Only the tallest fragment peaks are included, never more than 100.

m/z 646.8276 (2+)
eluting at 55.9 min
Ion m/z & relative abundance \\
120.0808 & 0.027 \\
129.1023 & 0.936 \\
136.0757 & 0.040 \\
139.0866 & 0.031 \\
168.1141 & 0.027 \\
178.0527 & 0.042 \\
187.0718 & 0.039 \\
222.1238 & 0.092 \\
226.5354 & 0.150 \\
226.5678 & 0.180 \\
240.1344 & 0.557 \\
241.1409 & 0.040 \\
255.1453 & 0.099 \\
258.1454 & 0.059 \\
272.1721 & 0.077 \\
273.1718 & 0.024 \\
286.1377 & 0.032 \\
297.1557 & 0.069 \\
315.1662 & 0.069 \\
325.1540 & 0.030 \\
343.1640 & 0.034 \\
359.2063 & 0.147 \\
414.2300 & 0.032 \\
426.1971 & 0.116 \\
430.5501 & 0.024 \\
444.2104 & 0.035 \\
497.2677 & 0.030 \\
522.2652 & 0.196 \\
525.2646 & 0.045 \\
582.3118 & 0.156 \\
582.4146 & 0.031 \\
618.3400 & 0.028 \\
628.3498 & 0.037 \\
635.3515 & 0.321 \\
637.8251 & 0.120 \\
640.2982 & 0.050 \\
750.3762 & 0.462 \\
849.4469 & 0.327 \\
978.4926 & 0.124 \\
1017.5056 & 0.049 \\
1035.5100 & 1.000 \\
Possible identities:
  EKGEVDIYSPR 0.99
Chemical formula: C56H89N15O20 | Mass error: -0.1 ppm | Backbone bonds with an ion: 9 of 10 | Measured neutral mass: 1291.641 Da | Peptide ends: one end was not made by the enzyme
Labelled peaks: imm Y = 136.08; GE internal = 187.07; b2-H2O = 240.13; y2-NH3 = 255.15; b2 = 258.15; y2 = 272.17; GEV internal = 286.14; b3-H2O = 297.16; b3 = 315.17; y3 = 359.21; b4-H2O = 426.20; b4 = 444.21; y4 = 522.27; b5-H2O = 525.26; y10(2+) = 582.31; y5 = 635.35; precursor-H2O(2+) = 637.83; b6-H2O = 640.30; y6 = 750.38; y7 = 849.45; y8 = 978.49; y9-H2O = 1017.51; y9 = 1035.51

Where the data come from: Conditions of this sample: organism: Fervidobacterium sp; strain: DSM 21710; genome: CP126500. The digest was prepared with trypsin. The spectra were recorded on Orbitrap Exploris 480.